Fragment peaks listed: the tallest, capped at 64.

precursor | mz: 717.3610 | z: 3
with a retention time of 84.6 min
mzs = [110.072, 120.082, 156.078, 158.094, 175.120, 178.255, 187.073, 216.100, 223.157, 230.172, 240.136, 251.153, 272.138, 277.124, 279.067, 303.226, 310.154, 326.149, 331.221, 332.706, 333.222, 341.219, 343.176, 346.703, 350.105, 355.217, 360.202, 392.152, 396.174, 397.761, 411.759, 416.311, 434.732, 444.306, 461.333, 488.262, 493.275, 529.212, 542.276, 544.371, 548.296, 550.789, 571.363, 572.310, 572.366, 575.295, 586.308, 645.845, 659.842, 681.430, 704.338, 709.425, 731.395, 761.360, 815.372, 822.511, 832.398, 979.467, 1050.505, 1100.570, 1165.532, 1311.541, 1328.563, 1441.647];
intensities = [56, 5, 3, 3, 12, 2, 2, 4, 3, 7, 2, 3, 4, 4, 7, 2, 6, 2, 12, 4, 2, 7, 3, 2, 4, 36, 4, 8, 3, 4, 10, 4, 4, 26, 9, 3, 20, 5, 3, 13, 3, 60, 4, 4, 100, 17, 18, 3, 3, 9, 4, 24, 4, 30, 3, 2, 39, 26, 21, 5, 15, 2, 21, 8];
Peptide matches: {"(tmt)-TLQHLM(diox)DAFAGESQANR": "90%"}
Mods: a TMT 6/10/11-plex tag on the N-terminus and dioxidation on M6; Formula: C87[13C]4H145N26[15N]O31S; Calculated monoisotopic mass: 2149.0425 Da; Explained intensity: 91%; Bonds covered: 15 of 16; Observed mass: 2149.061 Da; Order not shown by the fragments: A15-N16
Peak labels: 110.07 (imm. H), 120.08 (imm. F), 158.09 (y1-17), 175.12 (y1), 187.07 (DA internal), 216.10 (SQ internal), 223.16 (HL-28 internal), 230.17 (intact tag), 251.15 (HL internal), 272.14 (y2-17), 277.12 (LM(diox) internal), 279.07 (M(diox)D internal), 303.23 (a1), 331.22 (b1), 343.18 (y3-17), 346.70 (b4-17^2), 350.11 (M(diox)DA internal), 355.22 (b4^2), 360.20 (y3), 392.15 (LM(diox)D internal), 411.76 (b5^2), 416.31 (a2), 444.31 (b2), 488.26 (y4), 493.28 (b6^2), 529.21 (HLM(diox)D internal), 542.28 (b7-17^2), 544.37 (a3), 550.79 (b7^2), 572.37 (b3), 575.30 (y5), 586.31 (b8^2), 659.84 (b9^2), 681.43 (a4), 704.34 (y6), 709.43 (b4), 761.36 (y7), 815.37 (y8-17), 822.51 (b5), 832.40 (y8), 979.47 (y9), 1050.51 (y10), 1100.57 (b7), 1165.53 (y11), 1311.54 (y12-17), 1328.56 (y12), 1441.65 (y13)

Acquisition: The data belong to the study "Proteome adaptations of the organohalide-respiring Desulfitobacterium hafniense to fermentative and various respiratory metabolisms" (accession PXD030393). Species of origin: Desulfitobacterium hafniense DCB-2. Sample conditions: strain: DCB-2; material: cells; extract: OFF-Gel peptide fraction; fraction: 05. The protein sample was treated with trypsin for digestion. Spectra from Orbitrap Fusion Lumos, fragmentation method HCD.